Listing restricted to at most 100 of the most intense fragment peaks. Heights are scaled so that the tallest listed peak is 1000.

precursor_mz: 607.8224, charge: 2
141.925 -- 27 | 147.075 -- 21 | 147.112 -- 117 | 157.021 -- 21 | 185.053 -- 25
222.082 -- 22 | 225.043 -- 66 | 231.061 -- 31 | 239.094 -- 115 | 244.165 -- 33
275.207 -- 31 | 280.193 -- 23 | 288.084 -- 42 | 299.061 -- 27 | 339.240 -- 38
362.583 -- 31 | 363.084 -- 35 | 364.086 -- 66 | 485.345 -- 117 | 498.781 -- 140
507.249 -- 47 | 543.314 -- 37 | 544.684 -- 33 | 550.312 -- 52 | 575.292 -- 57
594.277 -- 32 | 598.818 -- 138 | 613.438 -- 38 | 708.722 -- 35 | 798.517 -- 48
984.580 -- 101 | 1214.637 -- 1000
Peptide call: DDGENAKPIKK (confident, 99%)
Elemental formula: C51H87N15O19 | Precursor error: -0.0 ppm | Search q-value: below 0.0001 | Species: Homo sapiens | Observed mass: 1213.630 Da | Order taken from the database: N5-A6, P8-I9
Fragment annotation: y_1 (147.112); b_2 (231.061); y_2 (275.207); b_3 (288.084); int(KPI) (339.240); y_4 (485.345); y_10++ (550.312); precursor-H2O++ (598.818); y_5 (613.438); y_7 (798.517); y_9 (984.580); precursor (1214.637)

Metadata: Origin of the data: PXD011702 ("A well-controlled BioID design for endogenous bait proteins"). Sample origin: Homo sapiens. The sample: strain: HCT116; material: cells; treatment: doxorubicin and biotin; dose: doxorubicin 1 µM; biotin 50 µM; time: 24 h; medium: McCoy's 5A with dialyzed FBS; extract: streptavidin enrichment of biotinylated proteins. The proteins were cleaved with trypsin. Data acquired on Q Exactive. Charge deconvolution was applied to those fragments whose charge was readable.